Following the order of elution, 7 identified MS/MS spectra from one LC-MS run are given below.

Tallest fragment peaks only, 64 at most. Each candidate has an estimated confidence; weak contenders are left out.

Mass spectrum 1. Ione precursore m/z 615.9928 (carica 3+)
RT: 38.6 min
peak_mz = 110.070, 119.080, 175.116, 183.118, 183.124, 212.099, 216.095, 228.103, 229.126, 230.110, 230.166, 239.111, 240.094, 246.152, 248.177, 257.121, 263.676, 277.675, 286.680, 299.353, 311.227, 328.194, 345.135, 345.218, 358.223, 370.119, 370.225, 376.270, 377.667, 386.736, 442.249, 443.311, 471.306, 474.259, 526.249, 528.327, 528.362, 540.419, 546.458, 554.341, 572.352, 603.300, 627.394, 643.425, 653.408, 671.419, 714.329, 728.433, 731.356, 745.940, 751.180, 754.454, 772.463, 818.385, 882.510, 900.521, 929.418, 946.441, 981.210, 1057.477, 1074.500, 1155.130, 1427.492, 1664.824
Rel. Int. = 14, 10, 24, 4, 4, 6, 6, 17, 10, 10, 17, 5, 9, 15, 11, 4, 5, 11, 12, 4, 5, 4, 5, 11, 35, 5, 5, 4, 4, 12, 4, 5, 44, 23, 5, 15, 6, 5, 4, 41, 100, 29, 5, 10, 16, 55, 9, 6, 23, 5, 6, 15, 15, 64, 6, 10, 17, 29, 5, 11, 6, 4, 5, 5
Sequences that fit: {"[TMT6plex]-QLTVTQQSQEEVAR": "99%"}
Modified residues: a TMT 6/10/11-plex tag on the N-terminus | Backbone bonds with an ion: 13 of 13 | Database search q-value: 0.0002 | Species: Mus musculus | Neutral mass: 1844.957 Da | Order not shown by the fragments: none
Peak labels: {"175.116": "y1", "212.099": "internal TQ-H2O", "216.095": "internal QS", "229.126": "y2-NH3", "230.110": "internal TQ", "230.166": "cleaved tag", "246.152": "y2", "257.121": "internal QQ", "328.194": "y3-NH3", "345.135": "internal SQE", "345.218": "y3", "358.223": "b1", "443.311": "a2", "471.306": "b2", "474.259": "y4", "554.341": "b3-H2O", "572.352": "b3", "603.300": "y5", "643.425": "a4", "653.408": "b4-H2O", "671.419": "b4", "714.329": "y6-NH3", "731.356": "y6", "754.454": "b5-H2O", "772.463": "b5", "818.385": "y7", "882.510": "b6-H2O", "900.521": "b6", "929.418": "y8-NH3", "946.441": "y8", "1057.477": "y9-NH3", "1074.500": "y9"}

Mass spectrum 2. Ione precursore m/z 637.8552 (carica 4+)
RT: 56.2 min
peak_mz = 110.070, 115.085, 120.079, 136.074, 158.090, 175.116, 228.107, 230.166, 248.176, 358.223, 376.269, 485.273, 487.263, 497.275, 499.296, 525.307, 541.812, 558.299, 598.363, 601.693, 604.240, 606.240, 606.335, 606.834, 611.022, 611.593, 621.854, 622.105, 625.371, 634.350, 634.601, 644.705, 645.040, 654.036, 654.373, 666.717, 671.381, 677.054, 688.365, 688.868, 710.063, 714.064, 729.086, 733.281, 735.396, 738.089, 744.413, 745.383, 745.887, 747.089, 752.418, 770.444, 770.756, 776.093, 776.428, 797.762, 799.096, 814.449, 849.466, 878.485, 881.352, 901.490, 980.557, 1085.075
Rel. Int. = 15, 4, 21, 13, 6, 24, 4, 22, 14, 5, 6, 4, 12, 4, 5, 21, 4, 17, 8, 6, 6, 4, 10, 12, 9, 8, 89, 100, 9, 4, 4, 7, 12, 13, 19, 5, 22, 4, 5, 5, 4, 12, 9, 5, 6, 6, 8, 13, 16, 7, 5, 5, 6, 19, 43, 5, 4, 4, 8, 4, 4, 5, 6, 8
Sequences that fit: {"[TMT6plex]-QEALVARYEALK[TMT6plex]EPM[Oxidation]VAR": "99%"}
Modified residues: a TMT 6/10/11-plex tag on the N-terminus, a TMT 6/10/11-plex tag on K12 and oxidation on M15 | Backbone bonds with an ion: 10 of 17 | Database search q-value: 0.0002 | Species: Mus musculus | Neutral mass: 2547.392 Da | Order not shown by the fragments: A6-R7, Y8-K12, P14-M15, V16-A17
Peak labels: {"136.074": "Imm-Y", "158.090": "y1-NH3", "175.116": "y1", "230.166": "cleaved tag", "358.223": "b1", "487.263": "b2", "499.296": "b7^2+", "525.307": "y5-CH4SO", "558.299": "b3", "611.022": "b12^3+", "621.854": "precursor-CH4SO^4+", "622.105": "precursor-CH4SO^4+ isotope", "654.036": "b13^3+", "654.373": "b13^3+ isotope", "671.381": "b4", "735.396": "b15^3+", "770.444": "b5", "980.557": "b13^2+"}

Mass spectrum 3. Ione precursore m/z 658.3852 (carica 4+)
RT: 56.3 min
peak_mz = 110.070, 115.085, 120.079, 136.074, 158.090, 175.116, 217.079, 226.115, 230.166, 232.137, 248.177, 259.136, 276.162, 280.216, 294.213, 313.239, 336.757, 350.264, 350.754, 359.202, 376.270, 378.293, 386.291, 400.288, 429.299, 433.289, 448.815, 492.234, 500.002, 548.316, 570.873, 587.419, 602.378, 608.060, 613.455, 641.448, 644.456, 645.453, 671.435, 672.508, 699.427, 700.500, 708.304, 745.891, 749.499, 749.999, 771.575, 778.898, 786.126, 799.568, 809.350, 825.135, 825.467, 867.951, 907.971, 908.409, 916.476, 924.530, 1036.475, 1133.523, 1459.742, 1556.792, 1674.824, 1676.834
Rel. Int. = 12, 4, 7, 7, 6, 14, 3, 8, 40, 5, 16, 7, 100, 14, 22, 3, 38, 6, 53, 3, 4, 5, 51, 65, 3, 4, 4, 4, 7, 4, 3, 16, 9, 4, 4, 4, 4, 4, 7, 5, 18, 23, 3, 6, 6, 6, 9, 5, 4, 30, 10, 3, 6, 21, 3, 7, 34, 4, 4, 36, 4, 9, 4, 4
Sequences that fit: {"[TMT6plex]-K[TMT6plex]LVPPFK[TMT6plex]PQVTSETDTR": "99%"}
Modified residues: a TMT 6/10/11-plex tag on the N-terminus, a TMT 6/10/11-plex tag on K1 and a TMT 6/10/11-plex tag on K7 | Backbone bonds with an ion: 12 of 16 | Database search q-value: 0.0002 | Species: Mus musculus | Neutral mass: 2629.512 Da | Order not shown by the fragments: P5-F6, Q9-V10, S12-E13, T14-D15
Peak labels: {"120.079": "Imm-F", "158.090": "y1-NH3", "175.116": "y1", "217.079": "internal SE", "226.115": "internal PQ", "230.166": "cleaved tag", "259.136": "y2-NH3", "276.162": "y2", "294.213": "b1^2+", "350.754": "b2^2+", "400.288": "b3^2+", "448.815": "b4^2+", "492.234": "y4", "500.002": "b7^3+", "570.873": "b6^2+", "587.419": "b1", "602.378": "internal PFK[TMT6plex]", "608.060": "b10^3+", "672.508": "a2", "699.427": "internal PPFK[TMT6plex]", "700.500": "b2", "708.304": "y6", "745.891": "y11^2+", "749.499": "b7^2+", "749.999": "b7^2+ isotope", "771.575": "a3", "799.568": "b3", "809.350": "y7", "867.951": "y13^2+", "907.971": "y14-NH3^2+", "916.476": "y14^2+", "924.530": "internal PPFK[TMT6plex]PQ", "1036.475": "y9", "1133.523": "y10"}

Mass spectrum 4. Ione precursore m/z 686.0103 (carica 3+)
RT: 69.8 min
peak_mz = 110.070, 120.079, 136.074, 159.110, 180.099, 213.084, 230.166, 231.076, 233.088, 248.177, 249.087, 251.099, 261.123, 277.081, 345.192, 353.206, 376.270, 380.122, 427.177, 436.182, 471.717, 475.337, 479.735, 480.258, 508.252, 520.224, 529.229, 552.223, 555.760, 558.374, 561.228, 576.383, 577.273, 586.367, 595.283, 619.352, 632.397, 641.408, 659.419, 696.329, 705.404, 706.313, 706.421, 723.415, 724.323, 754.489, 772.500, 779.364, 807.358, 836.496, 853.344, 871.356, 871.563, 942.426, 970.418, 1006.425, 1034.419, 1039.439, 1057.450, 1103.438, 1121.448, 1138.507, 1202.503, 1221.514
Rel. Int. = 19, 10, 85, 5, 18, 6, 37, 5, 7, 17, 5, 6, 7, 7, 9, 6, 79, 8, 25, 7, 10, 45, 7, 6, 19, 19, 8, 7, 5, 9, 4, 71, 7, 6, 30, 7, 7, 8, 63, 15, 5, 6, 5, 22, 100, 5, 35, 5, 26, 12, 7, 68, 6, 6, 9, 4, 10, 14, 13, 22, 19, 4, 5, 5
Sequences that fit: {"[TMT6plex]-DYSEM[Oxidation]YSVIM[Oxidation]TVK[TMT6plex]": "99%"}
Modified residues: a TMT 6/10/11-plex tag on the N-terminus, oxidation on M5, oxidation on M10 and a TMT 6/10/11-plex tag on K13 | Backbone bonds with an ion: 12 of 12 | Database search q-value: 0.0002 | Species: Mus musculus | Neutral mass: 2055.009 Da | Order not shown by the fragments: none
Peak labels: {"136.074": "Imm-Y", "230.166": "cleaved tag", "231.076": "internal M[Oxidation]T-H2O", "233.088": "internal YS-H2O", "249.087": "internal M[Oxidation]T", "251.099": "internal YS", "261.123": "internal IM[Oxidation]", "277.081": "internal EM[Oxidation]", "345.192": "b1", "353.206": "y4-H2O^2+", "376.270": "y1", "475.337": "y2", "480.258": "a2", "508.252": "b2", "558.374": "y3-H2O", "576.383": "y3", "577.273": "b3-H2O", "595.283": "b3", "659.419": "y4-CH4SO", "696.329": "a4", "705.404": "y4-H2O", "706.313": "b4-H2O", "723.415": "y4", "724.323": "b4", "772.500": "y5-CH4SO", "807.358": "b5-CH4SO", "836.496": "y5", "853.344": "b5-H2O", "871.356": "b5", "871.563": "y6-CH4SO", "970.418": "b6-CH4SO", "1006.425": "a6", "1034.419": "b6", "1057.450": "b7-CH4SO", "1103.438": "b7-H2O", "1121.448": "b7", "1202.503": "b8-H2O"}

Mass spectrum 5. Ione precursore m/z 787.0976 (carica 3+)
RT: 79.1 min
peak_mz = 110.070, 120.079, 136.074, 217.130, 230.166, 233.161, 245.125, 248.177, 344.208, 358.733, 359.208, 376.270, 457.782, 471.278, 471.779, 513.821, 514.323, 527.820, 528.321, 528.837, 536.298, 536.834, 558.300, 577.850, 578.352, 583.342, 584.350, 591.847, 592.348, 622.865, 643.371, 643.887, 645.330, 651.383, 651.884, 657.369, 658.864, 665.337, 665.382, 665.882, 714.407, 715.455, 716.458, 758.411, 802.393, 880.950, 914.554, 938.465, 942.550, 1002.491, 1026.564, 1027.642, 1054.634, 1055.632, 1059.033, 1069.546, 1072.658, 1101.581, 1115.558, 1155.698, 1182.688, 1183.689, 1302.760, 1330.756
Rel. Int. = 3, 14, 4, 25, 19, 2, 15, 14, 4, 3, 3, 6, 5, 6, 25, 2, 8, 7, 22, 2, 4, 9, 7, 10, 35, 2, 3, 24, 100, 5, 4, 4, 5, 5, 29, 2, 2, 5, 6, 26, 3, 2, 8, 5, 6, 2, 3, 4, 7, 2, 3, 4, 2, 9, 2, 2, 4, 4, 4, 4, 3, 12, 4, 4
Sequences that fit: {"[TMT6plex]-NVDSILEDYANYK[TMT6plex]K[TMT6plex]": "90%"}
Modified residues: a TMT 6/10/11-plex tag on the N-terminus, a TMT 6/10/11-plex tag on K13 and a TMT 6/10/11-plex tag on K14 | Backbone bonds with an ion: 6 of 13 | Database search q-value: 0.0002 | Species: Mus musculus | Neutral mass: 2358.271 Da | Order not shown by the fragments: V2-D3, L6-D8, Y9-K13
Peak labels: {"136.074": "Imm-Y", "230.166": "cleaved tag", "344.208": "b1", "376.270": "y1", "558.300": "b3", "622.865": "y6^2+", "645.330": "b4", "758.411": "b5", "1115.558": "b8"}

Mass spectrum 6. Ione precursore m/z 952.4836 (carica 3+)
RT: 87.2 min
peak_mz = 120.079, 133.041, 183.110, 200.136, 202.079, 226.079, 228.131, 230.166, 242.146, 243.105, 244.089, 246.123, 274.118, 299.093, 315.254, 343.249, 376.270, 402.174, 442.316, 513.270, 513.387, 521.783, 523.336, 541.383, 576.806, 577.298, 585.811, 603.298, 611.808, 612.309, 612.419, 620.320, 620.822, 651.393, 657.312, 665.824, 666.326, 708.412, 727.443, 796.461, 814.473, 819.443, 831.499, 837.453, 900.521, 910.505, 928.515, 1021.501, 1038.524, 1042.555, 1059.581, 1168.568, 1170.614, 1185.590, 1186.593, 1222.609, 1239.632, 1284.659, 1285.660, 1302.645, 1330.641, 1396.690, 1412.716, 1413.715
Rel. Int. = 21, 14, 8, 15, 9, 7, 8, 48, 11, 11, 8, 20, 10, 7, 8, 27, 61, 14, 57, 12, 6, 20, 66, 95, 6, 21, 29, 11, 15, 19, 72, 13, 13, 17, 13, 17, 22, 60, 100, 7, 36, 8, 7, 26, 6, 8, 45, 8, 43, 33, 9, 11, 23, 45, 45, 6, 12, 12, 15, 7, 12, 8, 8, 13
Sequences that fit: {"[TMT6plex]-IVVADSNNQC[Carbamidomethyl]IQVFSNEGQFK[TMT6plex]": "99%"}
Modified residues: a TMT 6/10/11-plex tag on the N-terminus, carbamidomethylation on C10 and a TMT 6/10/11-plex tag on K21 | Backbone bonds with an ion: 19 of 20 | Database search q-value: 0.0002 | Species: Mus musculus | Neutral mass: 2854.429 Da | Order not shown by the fragments: S15-N16
Peak labels: {"120.079": "Imm-F", "133.041": "Imm-C(cam)", "200.136": "internal QV-CO", "202.079": "internal SN", "226.079": "internal NE-H2O", "228.131": "internal QV", "230.166": "cleaved tag", "242.146": "internal IQ", "243.105": "internal NQ", "244.089": "internal NE", "246.123": "internal C[Carbamidomethyl]I-CO", "274.118": "internal C[Carbamidomethyl]I", "315.254": "a1", "343.249": "b1", "376.270": "y1", "402.174": "internal QC[Carbamidomethyl]I", "442.316": "b2", "513.387": "a3", "523.336": "y2", "541.383": "b3", "612.419": "b4", "651.393": "y3", "708.412": "y4", "727.443": "b5", "796.461": "b6-H2O", "814.473": "b6", "819.443": "y5-H2O", "837.453": "y5", "900.521": "a7", "910.505": "b7-H2O", "928.515": "b7", "1038.524": "y7", "1042.555": "b8", "1168.568": "y8-NH3", "1170.614": "b9", "1185.590": "y8", "1186.593": "y8 isotope", "1284.659": "y9", "1285.660": "y9 isotope", "1302.645": "a10", "1330.641": "b10", "1412.716": "y10"}

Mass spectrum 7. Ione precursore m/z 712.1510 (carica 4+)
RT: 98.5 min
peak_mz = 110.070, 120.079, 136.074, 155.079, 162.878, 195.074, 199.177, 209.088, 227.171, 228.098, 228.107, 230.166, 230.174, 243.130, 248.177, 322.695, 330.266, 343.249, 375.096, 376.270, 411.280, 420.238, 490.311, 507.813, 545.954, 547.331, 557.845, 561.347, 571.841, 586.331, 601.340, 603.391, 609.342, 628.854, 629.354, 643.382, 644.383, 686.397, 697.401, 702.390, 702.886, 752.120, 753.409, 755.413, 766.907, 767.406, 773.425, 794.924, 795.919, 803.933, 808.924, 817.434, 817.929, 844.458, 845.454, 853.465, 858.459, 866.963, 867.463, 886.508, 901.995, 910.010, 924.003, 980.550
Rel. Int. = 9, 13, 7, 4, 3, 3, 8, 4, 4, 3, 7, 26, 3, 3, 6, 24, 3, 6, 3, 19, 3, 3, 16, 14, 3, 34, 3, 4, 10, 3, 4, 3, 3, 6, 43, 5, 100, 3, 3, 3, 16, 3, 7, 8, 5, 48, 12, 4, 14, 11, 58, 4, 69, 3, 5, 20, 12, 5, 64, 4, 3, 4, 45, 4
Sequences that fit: {"[TMT6plex]-INEAK[TMT6plex]QDFETVLLLEPGNK[TMT6plex]": "99%"}
Modified residues: a TMT 6/10/11-plex tag on the N-terminus, a TMT 6/10/11-plex tag on K5 and a TMT 6/10/11-plex tag on K19 | Backbone bonds with an ion: 16 of 18 | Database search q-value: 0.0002 | Species: Mus musculus | Neutral mass: 2844.575 Da | Order not shown by the fragments: N2-E3, A4-K5
Peak labels: {"120.079": "Imm-F", "155.079": "internal PG", "199.177": "internal LL-CO", "227.171": "internal LL", "230.166": "cleaved tag", "243.130": "internal LE", "322.695": "y4^2+", "343.249": "b1", "376.270": "y1", "490.311": "y2", "507.813": "b5^2+", "547.331": "y3", "571.841": "b6^2+", "586.331": "b3", "601.340": "internal K[TMT6plex]QD", "629.354": "b7^2+", "644.383": "y4", "686.397": "internal EAK[TMT6plex]Q", "702.886": "b8^2+", "755.413": "y5-H2O", "767.406": "b9^2+", "773.425": "y5", "808.924": "b10-H2O^2+", "817.929": "b10^2+", "858.459": "b11-H2O^2+", "867.463": "b11^2+", "886.508": "y6", "924.003": "b12^2+", "980.550": "b13^2+"}

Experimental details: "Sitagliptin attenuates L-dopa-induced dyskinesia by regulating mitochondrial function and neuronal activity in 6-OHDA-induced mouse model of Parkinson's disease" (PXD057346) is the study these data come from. Sample source (organism): Mus musculus. The study tests whether sitagliptin, an antidiabetic drug, reduces L-dopa-induced dyskinesia in a mouse model of Parkinson's disease made by unilateral 6-OHDA lesion. Lesioned mice received L-dopa with vehicle or with sitagliptin for 11 days, and striatal proteomes were compared by TMT 11-plex labelling with high-pH fractionation. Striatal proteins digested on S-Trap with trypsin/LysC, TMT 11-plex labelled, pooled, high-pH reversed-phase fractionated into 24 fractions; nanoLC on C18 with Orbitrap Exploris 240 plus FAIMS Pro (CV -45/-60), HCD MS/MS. Recorded for this sample: run type: fraction series; material: striatum; mixed conditions: vehicle + L-dopa and sitagliptin + L-dopa; fraction: fraction 07. Protease for the digest: trypsin. The fragmentation method was HCD, and the measurements were made on Orbitrap Exploris 240.